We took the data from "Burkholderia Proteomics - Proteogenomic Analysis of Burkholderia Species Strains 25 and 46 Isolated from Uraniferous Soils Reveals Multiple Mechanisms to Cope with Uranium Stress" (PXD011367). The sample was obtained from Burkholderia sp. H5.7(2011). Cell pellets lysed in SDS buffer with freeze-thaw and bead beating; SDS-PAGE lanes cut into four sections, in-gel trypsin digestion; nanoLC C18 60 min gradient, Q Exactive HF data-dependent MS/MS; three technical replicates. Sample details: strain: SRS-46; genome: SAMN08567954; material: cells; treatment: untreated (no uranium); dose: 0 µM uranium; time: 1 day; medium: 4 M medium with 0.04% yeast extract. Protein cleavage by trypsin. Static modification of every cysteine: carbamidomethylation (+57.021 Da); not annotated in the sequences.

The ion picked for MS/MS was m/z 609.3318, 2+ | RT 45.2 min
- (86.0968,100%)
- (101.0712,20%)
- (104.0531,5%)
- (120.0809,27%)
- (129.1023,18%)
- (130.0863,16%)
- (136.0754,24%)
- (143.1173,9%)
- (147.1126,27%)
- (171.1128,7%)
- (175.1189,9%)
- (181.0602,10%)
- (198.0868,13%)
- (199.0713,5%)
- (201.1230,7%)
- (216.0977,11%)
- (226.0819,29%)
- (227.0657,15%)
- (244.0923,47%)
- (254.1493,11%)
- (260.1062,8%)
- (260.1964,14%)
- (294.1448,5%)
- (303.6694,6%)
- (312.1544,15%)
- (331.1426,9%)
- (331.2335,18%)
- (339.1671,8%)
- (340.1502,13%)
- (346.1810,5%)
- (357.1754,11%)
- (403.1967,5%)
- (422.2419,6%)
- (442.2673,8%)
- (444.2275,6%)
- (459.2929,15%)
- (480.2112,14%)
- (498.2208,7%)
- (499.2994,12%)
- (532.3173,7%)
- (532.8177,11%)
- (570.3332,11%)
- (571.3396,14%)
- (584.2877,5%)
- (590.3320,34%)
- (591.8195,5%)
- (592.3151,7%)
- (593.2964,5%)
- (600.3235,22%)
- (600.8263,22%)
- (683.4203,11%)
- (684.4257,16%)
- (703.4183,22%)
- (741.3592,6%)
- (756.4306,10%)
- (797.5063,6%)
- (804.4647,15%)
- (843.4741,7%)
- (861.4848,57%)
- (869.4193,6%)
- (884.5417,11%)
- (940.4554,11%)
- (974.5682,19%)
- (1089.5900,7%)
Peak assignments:
ion	m/z
y1	147.1126
y2	260.1964
y3	331.2335
y4	459.2929
y5	590.3320
y6	703.4183
y7	804.4647
y8	861.4848
y9	974.5682
y10	1089.5900
b2	244.0923
b3	357.1754
y1-H2O	129.1023
y1-NH3	130.0863
y4-NH3	442.2673
y8-H2O	843.4741
y8-H2O 2+	422.2419
b2-H2O	226.0819
b2-NH3	227.0657
b3-H2O	339.1671
b3-NH3	340.1502
b5-NH3	498.2208
b7-H2O	741.3592
b8-H2O	869.4193
b9-H2O	940.4554
a1	101.0712
a2	216.0977
p-H2O 2+	600.3235
internal IG-CO	143.1173
internal IG	171.1128
internal MQ	260.1062
internal MQA	331.1426
internal TIM	346.1810
internal IMQA	444.2275
Imm-L/I	86.0968
Imm-M	104.0531
p-H2O 2+ isotope	600.8263
Ranked matches:
#1 QDIGTIMQALK (0.99)
Formula: C52H92N14O17S | Calculated monoisotopic mass: 1216.6486 Da | Mass error: +0.4 ppm | Intensity explained: 70% | Cleavages seen: 10 of 10 | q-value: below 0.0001